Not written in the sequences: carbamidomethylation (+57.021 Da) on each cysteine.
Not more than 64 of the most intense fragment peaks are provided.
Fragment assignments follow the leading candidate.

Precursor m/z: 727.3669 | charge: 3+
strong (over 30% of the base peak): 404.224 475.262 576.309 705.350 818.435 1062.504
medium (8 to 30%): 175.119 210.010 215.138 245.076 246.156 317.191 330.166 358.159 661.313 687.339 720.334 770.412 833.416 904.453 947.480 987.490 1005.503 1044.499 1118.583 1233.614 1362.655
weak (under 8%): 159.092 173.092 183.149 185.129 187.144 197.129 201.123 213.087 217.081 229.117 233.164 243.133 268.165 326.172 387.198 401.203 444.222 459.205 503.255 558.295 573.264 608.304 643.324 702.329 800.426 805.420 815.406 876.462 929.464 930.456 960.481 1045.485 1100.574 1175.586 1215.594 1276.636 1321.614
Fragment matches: 175.12 is y1 +R; 246.16 is y2 +A; 317.19 is y3 +A; 404.22 is y4 +S; 475.26 is y5 +A; 576.31 is y6 +T; 705.35 is y7 +E; 818.44 is y8 +L; 947.48 is y9 +E; 1062.50 is y10 +D; 1175.59 is y11 +L; 1276.64 is y12 +T; 444.22 is b3 +KWE; 573.26 is b4 +E; 720.33 is b5 +F; 833.42 is b6 +L; 904.45 is b7 +A; 1005.50 is b8 +T; 503.26 is b8++; 1118.58 is b9 +L; 1233.61 is b10 +D; 1362.66 is b11 +E; 387.20 is y4-NH3; 558.30 is y6-H2O; 687.34 is y7-H2O; 800.43 is y8-H2O; 929.46 is y9-H2O; 930.46 is y9-NH3; 1044.50 is y10-H2O; 1045.49 is y10-NH3; 702.33 is b5-H2O; 815.41 is b6-H2O; 987.49 is b8-H2O; 1100.57 is b9-H2O; 1215.59 is b10-H2O; 608.30 is b10-H2O++; 805.42 is a6; 876.46 is a7; 173.09 is internal-AT; 185.13 is internal-LA; 187.14 is internal-TL-CO; 197.13 is internal-TL-H2O; 201.12 is internal-LD-CO; 215.14 is internal-TL; 217.08 is internal-DE-CO; 229.12 is internal-LD; 243.13 is internal-EL; 245.08 is internal-DE; 330.17 is internal-TLD; 358.16 is internal-LDE; 401.20 is internal-ATLD; 459.21 is internal-TLDE; 159.09 is W immonium
Peptide call: KWEEFLATLDELETASAAR (99%)
PTMs: none
Formula: C97H150N24O33
Explained intensity: 92%
Protein match: Uncharacterized protein (TGGT1_265150, A0A125YKK2)
Species: Toxoplasma gondii
Precursor neutral mass: 2179.079 Da
Residues whose order the peaks leave open: K1-E3

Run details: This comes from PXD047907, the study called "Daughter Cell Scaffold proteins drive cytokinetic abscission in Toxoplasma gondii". Material from Toxoplasma gondii GT1 was analysed. Sample conditions: material: tachyzoites. Enzyme used for proteolysis: trypsin. The mass spectrometer was Q Exactive.